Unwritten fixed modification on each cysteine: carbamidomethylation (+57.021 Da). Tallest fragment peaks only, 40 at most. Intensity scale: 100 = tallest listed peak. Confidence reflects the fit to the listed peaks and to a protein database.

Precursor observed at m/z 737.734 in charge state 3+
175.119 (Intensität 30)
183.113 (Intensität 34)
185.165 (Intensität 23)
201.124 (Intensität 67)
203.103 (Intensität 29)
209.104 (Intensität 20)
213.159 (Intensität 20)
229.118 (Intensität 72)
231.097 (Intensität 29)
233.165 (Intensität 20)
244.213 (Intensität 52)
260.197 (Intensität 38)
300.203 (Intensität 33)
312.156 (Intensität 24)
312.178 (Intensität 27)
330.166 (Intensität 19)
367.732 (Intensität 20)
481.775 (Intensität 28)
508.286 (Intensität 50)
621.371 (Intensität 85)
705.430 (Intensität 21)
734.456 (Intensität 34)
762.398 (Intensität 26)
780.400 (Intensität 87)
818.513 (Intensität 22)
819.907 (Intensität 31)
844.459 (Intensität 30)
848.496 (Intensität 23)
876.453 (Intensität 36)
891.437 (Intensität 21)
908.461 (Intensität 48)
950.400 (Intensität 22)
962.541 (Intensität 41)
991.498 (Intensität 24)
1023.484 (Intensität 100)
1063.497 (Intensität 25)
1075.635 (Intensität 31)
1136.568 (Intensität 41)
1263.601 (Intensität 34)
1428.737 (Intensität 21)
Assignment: HASLVLINNLIDQPELEHR
Confidence: 0.99
Mods: none | Share of listed intensity explained: 63% | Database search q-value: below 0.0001 | Taxon: Entamoeba histolytica | Order not fixed by the main ion series: H1-A2, S3-V5, P14-E17
Identified fragments:
175.119,y1
183.113,int. SL-H2O
185.165,int. LV-CO
201.124,int. SL
209.104,b2
213.159,int. LV
229.118,int. ID
312.178,y2
367.732,b7(2+)
481.775,b9(2+)
508.286,b5
621.371,b6
734.456,b7
780.400,y6
848.496,b8
891.437,y7-NH3
908.461,y7
962.541,b9
1023.484,y8
1075.635,b10
1136.568,y9

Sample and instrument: The specimen is from Entamoeba histolytica HM-1:IMSS. Sample details: strain: HM-1:IMSS; material: trophozoites; genotype: HA-EhRacM overexpression; treatment: DSP crosslinking; medium: BIS medium; extract: anti-HA co-immunoprecipitation eluate. Protein digestion was performed with trypsin. Source instrument: Orbitrap Fusion Lumos.